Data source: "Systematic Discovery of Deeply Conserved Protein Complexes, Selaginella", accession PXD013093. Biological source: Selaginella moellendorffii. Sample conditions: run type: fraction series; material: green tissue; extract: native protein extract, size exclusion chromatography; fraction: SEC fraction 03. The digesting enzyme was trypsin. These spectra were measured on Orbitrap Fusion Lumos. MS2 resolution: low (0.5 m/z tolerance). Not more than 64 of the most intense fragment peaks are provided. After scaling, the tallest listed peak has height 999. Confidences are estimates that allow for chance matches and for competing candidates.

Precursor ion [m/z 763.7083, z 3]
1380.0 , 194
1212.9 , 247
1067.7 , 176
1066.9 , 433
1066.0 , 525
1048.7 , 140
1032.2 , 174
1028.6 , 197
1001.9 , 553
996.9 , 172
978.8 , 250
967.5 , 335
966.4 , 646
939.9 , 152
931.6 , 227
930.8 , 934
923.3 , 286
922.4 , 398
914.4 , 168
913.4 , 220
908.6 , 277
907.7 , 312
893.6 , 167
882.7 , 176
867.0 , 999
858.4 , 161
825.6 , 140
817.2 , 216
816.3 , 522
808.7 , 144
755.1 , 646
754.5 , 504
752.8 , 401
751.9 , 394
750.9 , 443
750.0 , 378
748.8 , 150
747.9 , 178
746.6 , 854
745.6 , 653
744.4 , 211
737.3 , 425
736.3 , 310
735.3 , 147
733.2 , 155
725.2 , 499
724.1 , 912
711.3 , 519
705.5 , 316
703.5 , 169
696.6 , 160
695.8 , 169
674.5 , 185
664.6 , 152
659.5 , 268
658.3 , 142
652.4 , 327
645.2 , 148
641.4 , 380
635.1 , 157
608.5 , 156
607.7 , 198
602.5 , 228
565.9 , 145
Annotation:
565.9,y10++
695.8,y13++
724.1,y14++
816.3,y16++
930.8,y18++
966.4,y19++
1001.9,y20++
1066.0,y21++
711.3,y21+++
939.9,b20-H2O++
744.4,a8
Likeliest peptide: SAEAAQTIAGSGDVHSSLVDAFR, highly likely, 90%
Modifications: none
Theoretical neutral mass: 2288.1033 Da
Precursor error: -0.1 ppm
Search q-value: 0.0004
Precursor neutral mass: 2288.103 Da